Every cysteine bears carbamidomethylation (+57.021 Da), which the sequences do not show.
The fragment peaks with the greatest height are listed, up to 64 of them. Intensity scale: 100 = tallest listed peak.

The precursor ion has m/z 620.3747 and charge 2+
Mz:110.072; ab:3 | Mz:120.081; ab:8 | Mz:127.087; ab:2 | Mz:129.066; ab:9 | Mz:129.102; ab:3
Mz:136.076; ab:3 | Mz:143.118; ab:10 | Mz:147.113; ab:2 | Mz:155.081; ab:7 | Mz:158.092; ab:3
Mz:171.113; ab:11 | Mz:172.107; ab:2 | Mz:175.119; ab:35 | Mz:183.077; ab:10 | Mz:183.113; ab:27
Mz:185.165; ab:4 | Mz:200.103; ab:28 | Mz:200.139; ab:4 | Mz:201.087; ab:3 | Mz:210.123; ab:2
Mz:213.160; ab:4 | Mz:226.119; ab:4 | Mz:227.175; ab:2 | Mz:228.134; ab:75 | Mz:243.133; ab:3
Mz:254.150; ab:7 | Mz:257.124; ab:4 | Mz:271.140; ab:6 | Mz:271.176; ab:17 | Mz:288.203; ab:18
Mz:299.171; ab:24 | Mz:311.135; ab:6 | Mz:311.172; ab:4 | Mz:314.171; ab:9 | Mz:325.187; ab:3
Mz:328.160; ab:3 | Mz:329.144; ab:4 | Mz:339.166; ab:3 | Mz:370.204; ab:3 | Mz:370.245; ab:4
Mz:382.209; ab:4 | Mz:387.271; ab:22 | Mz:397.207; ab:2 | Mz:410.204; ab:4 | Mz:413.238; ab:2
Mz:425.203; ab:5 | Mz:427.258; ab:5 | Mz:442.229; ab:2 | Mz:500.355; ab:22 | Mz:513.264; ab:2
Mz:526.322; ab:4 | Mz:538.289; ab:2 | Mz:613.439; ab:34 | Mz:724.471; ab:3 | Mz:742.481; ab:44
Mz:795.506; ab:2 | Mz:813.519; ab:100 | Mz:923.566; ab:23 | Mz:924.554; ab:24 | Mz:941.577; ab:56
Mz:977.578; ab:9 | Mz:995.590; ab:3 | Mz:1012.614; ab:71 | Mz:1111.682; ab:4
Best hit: GAVAQAELLVLR, 99%
Mods: none | Share of listed intensity explained: 86% | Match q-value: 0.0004 | Neutral mass: 1238.735 Da
Assignments:
m/z 175.119: y1 +R
m/z 288.203: y2 +L
m/z 387.271: y3 +V
m/z 500.355: y4 +L
m/z 613.439: y5 +L
m/z 742.481: y6 +E
m/z 813.519: y7 +A
m/z 941.577: y8 +Q
m/z 1012.614: y9 +A
m/z 1111.682: y10 +V
m/z 129.066: b2 +GA
m/z 228.134: b3 +V
m/z 299.171: b4 +A
m/z 158.092: y1-NH3
m/z 271.176: y2-NH3
m/z 370.245: y3-NH3
m/z 724.471: y6-H2O
m/z 795.506: y7-H2O
m/z 923.566: y8-H2O
m/z 924.554: y8-NH3
m/z 995.590: y9-NH3
m/z 210.123: b3-H2O
m/z 410.204: b5-NH3
m/z 200.139: a3
m/z 143.118: int. AV-CO
m/z 171.113: int. AV
m/z 172.107: int. AQ-CO
m/z 183.077: int. AE-H2O
m/z 185.165: int. LV-CO
m/z 200.103: int. AQ
m/z 201.087: int. AE
m/z 213.160: int. LV
m/z 227.175: int. LL
m/z 243.133: int. EL
m/z 271.140: int. AQA
m/z 311.135: int. QAE-H2O
m/z 314.171: int. AEL
m/z 329.144: int. QAE
m/z 427.258: int. AELL
m/z 442.229: int. QAEL

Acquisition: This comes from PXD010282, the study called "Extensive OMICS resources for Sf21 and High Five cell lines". The study covers Spodoptera frugiperda and Trichoplusia ni. Conditions of this sample: strain: Sf21; material: cells; extract: tryptic peptides, high pH reversed-phase prefractionated; method: MaxQuant Andromeda peak list, HCD FTMS. For digestion, trypsin was used. Multiply charged fragments may be listed at their singly charged m/z, since the data were charge-deconvoluted.